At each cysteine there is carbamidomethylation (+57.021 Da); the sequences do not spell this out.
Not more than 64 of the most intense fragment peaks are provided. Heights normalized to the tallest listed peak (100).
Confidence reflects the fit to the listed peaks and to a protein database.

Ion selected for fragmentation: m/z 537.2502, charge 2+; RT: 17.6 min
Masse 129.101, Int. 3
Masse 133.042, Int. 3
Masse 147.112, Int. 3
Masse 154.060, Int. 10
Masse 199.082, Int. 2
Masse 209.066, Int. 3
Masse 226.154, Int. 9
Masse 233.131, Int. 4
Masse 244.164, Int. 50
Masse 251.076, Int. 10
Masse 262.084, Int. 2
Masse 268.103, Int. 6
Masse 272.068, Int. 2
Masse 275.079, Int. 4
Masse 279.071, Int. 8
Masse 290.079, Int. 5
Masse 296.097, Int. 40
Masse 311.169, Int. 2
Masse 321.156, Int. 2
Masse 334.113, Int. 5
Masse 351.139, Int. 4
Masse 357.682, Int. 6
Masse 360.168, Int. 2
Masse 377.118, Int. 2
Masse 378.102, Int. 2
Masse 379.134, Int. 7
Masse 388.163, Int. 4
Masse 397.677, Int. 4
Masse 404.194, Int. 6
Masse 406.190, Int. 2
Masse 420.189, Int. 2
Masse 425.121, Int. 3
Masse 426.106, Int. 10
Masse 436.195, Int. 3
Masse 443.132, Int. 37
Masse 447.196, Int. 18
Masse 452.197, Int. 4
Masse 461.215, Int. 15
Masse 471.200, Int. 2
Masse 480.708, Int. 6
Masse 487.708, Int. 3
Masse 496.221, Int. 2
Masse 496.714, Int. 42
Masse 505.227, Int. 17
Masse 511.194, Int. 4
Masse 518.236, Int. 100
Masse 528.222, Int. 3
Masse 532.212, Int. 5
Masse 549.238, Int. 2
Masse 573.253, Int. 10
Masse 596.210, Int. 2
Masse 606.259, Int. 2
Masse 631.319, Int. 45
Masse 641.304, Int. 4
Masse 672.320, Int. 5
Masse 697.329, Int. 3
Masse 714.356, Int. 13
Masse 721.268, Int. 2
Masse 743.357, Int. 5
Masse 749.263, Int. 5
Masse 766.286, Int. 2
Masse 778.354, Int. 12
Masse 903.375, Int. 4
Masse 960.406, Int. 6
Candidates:
1) IGCAVHTCR 0.90
Error: -4.4 ppm; From protein: Cysteine-rich secretory protein LCCL domain-containing 2 (Crispld2, Q8BZQ2); Species: Mus musculus; Observed mass: 1072.486 Da
Fragment ions:
y3: 436.195
y4: 573.253
y5: 672.320
y6: 743.357
y7++: 452.197
y8: 960.406
y8++: 480.708
Imm-C(cam): 133.042

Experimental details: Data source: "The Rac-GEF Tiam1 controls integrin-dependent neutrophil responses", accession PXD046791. Sample from Mus musculus. Sample details: material: neutrophils; treatment: fMLP; bait GST-Rac1-G15A; extract: GST-Rac1-G15A pull-down, high-pH reversed-phase fractions. Digest: trypsin. The measurements used Orbitrap Fusion Lumos as the mass spectrometer and HCD for fragmentation.